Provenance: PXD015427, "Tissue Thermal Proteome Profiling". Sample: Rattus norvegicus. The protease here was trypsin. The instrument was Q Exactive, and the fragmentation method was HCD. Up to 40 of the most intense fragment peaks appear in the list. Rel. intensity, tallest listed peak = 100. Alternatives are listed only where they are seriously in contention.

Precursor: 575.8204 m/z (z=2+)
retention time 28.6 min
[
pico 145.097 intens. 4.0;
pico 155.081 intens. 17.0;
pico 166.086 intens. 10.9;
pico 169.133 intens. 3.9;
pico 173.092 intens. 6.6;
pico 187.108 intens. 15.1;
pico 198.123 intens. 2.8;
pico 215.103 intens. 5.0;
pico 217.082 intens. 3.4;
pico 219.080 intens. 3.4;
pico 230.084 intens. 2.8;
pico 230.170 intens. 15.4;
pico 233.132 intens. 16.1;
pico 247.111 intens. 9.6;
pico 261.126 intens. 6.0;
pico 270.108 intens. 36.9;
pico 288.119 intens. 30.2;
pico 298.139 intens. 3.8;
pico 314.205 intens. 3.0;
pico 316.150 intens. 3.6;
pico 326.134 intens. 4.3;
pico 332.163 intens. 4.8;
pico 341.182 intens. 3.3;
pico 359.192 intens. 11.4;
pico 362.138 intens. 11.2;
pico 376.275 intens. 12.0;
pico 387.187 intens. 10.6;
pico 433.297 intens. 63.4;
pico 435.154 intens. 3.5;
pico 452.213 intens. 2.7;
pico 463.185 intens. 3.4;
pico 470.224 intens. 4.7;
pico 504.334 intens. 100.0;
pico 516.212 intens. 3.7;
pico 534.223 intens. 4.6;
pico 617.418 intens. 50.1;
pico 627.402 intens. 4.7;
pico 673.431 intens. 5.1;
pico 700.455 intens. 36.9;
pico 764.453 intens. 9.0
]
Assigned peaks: 504.33: y3, 433.30: y2, 617.42: y4, 270.11: b3-H2O, 700.46: y5-CH4SO, 288.12: b3, 155.08: b2-H2O, 233.13: internal M[+15.9949]I-CO, 230.17: cleaved tag, 187.11: internal DV-CO, 376.28: y1, 359.19: a4, 362.14: internal DVM[+15.9949], 387.19: b4, 247.11: internal VM[+15.9949], 764.45: y5, 173.09: b2, 261.13: internal M[+15.9949]I, 215.10: internal DV, 332.16: internal M[+15.9949]IA, 470.22: b5-CH4SO, 534.22: b5, 145.10: a2, 298.14: internal TDV-H2O, 516.21: b5-H2O, 316.15: internal TDV, 217.08: internal TD, 463.19: internal TDVM[+15.9949]
Call: ATDVM[+15.9949]IAGK[+229.1629]
Assignment confidence: near certain, 99%
Competing matches: none
Theoretical neutral mass: 1149.6267 Da
Precursor mass error: -0.4 ppm
Intensity explained: 91%
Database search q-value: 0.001
Order not shown by the fragments: A1-T2